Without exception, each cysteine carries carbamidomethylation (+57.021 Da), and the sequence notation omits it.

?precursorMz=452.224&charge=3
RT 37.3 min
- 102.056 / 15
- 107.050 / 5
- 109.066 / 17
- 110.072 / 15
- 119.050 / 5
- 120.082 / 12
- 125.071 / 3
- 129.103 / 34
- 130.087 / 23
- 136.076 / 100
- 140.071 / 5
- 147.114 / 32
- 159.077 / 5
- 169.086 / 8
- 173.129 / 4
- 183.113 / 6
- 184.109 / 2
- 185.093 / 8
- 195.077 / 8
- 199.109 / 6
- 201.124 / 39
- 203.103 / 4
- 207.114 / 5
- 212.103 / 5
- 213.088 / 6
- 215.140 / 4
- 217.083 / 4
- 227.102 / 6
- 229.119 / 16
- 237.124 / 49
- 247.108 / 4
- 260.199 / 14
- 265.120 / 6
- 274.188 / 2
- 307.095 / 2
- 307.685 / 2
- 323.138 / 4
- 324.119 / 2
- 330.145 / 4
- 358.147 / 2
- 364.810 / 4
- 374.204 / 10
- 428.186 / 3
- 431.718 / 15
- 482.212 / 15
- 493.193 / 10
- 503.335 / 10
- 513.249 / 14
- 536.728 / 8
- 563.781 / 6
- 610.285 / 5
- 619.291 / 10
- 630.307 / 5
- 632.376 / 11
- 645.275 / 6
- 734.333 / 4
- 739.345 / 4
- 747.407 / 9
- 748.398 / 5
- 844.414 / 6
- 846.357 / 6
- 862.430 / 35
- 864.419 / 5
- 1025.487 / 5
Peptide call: VETYN(+0.98)DESRIK - 99%
Chemical formula: C57H91N15O23
Cleavages seen: 8 of 10
Source protein: Replication protein A 70 kDa DNA-binding subunit (RPA1, P27694)
Residues: 578-588
Labelled peaks: 147.114 [y1], 260.199 [y2], 503.335 [y4], 632.376 [y5], 747.407 [y6], 374.204 [y6^2+], 862.430 [y7], 431.718 [y7^2+], 1025.487 [y8], 513.249 [y8^2+], 563.781 [y9^2+], 229.119 [b2], 129.103 [y1-18], 130.087 [y1-17], 307.685 [y5-18^2+], 844.414 [y7-18], 619.291 [y10-18^2+], 201.124 [a2], 217.083 [int. ES], 237.124 [int. TY-28], 247.108 [int. TY-18], 265.120 [int. TY], 102.056 [immonium E], 136.076 [immonium Y]

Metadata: The sample under study is from Homo sapiens. Experimental condition: method: Q Exactive, LC-MS/MS. The proteins were cleaved with trypsin. The experiment used HCD for fragmentation.